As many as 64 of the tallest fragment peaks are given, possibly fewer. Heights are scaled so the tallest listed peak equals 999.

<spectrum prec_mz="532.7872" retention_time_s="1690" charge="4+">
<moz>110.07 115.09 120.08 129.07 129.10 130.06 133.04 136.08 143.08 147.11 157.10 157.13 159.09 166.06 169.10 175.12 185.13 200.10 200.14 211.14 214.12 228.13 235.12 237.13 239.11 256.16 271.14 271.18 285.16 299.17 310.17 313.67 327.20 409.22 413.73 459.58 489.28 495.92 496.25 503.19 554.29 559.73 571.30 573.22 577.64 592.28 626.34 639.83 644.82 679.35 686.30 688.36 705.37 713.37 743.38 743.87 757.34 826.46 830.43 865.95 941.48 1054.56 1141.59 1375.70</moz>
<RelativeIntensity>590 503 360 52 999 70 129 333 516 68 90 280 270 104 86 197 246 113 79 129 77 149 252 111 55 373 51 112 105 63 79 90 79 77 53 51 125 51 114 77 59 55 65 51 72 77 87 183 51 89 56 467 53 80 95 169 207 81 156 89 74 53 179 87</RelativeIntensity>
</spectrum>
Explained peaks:
110.07  Imm-H
115.09  a2+
129.07  int. AG
129.10  int. GV-CO
143.08  b2+
157.10  int. GV
157.13  int. AL-CO
175.12  y1+
185.13  int. AL
200.10  int. AAG
200.14  int. VQ-CO
214.12  int. AAA
228.13  int. VQ
235.12  int. PH
256.16  b3+
271.14  int. AAAG
271.18  y2-NH3+
285.16  int. GVQ
299.17  int. AAGV
313.67  y5++
327.20  b4+
413.73  y7++
489.28  y4+
571.30  y10++
577.64  y16+++
626.34  y5+
639.83  y11++
679.35  y12-H2O++
688.36  y12++
713.37  y6+
743.38  b16-NH3++
743.87  y13-NH3++
826.46  y7+
830.43  y15++
865.95  y16++
941.48  y8+
1054.56  y9+
1141.59  y10+
1375.70  y12+
Possible peptides:
- AALAAAGVQPHSLDLSHNSLR [99%]
Theoretical neutral mass: 2127.1185 Da; Precursor mass error: +0.6 ppm; Explained intensity: 72%; Cleavages seen: 15 of 20; Protein's organism: Homo sapiens; Precursor neutral mass: 2127.120 Da

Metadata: The sample material stems from Homo sapiens. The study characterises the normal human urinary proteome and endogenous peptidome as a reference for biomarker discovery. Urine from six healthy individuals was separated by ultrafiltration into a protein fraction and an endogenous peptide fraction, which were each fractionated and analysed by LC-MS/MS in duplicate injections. The sample: material: urine; clinical group: healthy; extract: protein fraction (ultrafiltration retentate, digested); fraction: fraction 7-9; method: LC-MS/MS, Q Exactive. Dissociation method: HCD.